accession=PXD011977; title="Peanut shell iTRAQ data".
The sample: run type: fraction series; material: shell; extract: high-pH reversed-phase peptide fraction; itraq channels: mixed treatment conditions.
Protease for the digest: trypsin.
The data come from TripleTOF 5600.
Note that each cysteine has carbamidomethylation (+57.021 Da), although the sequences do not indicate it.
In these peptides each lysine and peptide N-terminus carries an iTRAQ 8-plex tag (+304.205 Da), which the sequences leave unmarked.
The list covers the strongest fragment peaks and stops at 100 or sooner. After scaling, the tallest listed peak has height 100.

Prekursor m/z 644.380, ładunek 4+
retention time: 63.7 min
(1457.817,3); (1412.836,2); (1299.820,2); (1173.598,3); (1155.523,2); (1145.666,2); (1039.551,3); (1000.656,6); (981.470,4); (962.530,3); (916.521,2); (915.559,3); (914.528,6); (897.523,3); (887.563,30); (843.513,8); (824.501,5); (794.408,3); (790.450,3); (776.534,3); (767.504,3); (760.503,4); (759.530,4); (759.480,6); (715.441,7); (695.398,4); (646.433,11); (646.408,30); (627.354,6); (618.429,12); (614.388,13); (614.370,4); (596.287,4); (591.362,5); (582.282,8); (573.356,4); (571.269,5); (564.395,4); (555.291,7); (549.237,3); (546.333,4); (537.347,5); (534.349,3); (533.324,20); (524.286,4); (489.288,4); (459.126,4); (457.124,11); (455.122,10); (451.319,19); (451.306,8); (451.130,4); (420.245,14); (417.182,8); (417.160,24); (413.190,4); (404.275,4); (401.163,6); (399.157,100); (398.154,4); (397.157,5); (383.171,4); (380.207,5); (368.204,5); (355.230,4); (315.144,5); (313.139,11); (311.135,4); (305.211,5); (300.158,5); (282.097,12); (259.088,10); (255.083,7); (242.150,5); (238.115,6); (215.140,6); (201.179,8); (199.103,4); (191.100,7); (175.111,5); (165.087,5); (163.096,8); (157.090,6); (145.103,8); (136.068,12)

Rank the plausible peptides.
DLILQIIGEITM[Oxidation]AGATYK (near certain, 99%)

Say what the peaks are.
- 300.158: internal IGE
- 420.245: b1
- 451.319: y1
- 533.324: b2
- 614.388: y2
- 646.408: b3
- 715.441: y3
- 759.480: b4
- 887.563: b5
- 914.528: y6

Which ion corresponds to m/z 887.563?
The peak at m/z 887.563 is the ion b5, which here means the first 5 residues (DLILQ), charge 1+.